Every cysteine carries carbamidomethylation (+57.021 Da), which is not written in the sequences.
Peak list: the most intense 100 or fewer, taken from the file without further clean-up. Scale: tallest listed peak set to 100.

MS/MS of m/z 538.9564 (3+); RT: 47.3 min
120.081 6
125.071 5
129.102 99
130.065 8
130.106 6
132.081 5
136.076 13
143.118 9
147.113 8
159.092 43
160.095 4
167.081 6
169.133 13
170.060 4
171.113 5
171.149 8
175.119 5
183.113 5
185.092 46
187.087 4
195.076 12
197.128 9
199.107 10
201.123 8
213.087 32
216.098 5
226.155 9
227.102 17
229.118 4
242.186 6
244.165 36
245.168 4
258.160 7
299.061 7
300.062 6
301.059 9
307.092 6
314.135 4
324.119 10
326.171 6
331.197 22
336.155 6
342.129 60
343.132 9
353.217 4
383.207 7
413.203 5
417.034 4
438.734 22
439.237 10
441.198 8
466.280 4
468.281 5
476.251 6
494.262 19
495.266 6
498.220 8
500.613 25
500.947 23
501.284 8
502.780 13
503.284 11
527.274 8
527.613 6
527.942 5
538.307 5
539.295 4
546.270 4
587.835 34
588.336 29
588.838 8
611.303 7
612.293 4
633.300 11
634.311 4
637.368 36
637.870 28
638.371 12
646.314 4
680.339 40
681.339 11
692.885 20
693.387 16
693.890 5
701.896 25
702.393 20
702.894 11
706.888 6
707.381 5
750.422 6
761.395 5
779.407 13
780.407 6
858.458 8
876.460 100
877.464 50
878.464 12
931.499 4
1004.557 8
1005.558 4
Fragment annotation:
876.460 y7
129.102 y1-H2O
342.129 b3
877.464 y7 isotope
185.092 a2
159.092 imm W
680.339 y5
637.368 y11^2+
244.165 y2
587.835 y10^2+
213.087 b2
588.336 y10^2+ isotope
637.870 y11^2+ isotope
701.896 y12^2+
500.613 y13^3+
500.947 y13^3+ isotope
331.197 y3
438.734 y7^2+
692.885 y12-H2O^2+
702.393 y12^2+ isotope
494.262 y4
227.102 internal PE
693.387 y12-H2O^2+ isotope
779.407 y6
169.133 internal PV-CO
502.780 y8^2+
136.076 imm Y
878.464 y7 2nd isotope
638.371 y11^2+ 2nd isotope
195.076 b2-H2O
503.284 y8^2+ isotope
681.339 y5 isotope
633.300 internal PVWYS
702.894 y12^2+ 2nd isotope
439.237 y7^2+ isotope
324.119 b3-H2O
199.107 internal PE-CO
197.128 internal PV
143.118 internal GL-CO
226.155 y2-H2O
343.132 b3 isotope
1004.557 y8
201.123 internal EV-CO
441.198 b4
498.220 b5
588.838 y10^2+ 2nd isotope
501.284 y13^3+ 2nd isotope
858.458 y7-H2O
147.113 y1
383.207 internal PVW
611.303 b6
326.171 internal PEV
495.266 y4 isotope
242.186 internal LK
750.422 y13^2+
130.106 y1-H2O isotope
780.407 y6 isotope
476.251 y4-H2O
761.395 y6-H2O
171.113 internal GL
413.203 a4
693.890 y12-H2O^2+ 2nd isotope
160.095 imm W isotope
245.168 y2 isotope
314.135 a3
229.118 internal EV
546.270 internal PVWY
1005.558 y8 isotope
Proposed peptide: N(+0.98)PEVGLKPVWYSPK (0.99)
PTMs: deamidation on N1
Protein: Bifunctional glutamate/proline--tRNA ligase (EPRS1, P07814)
Taxon: Homo sapiens
Residues whose order the peaks leave open: none

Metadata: Sampled organism(s): Homo sapiens. Proteolysis: trypsin. Fragmentation | HCD.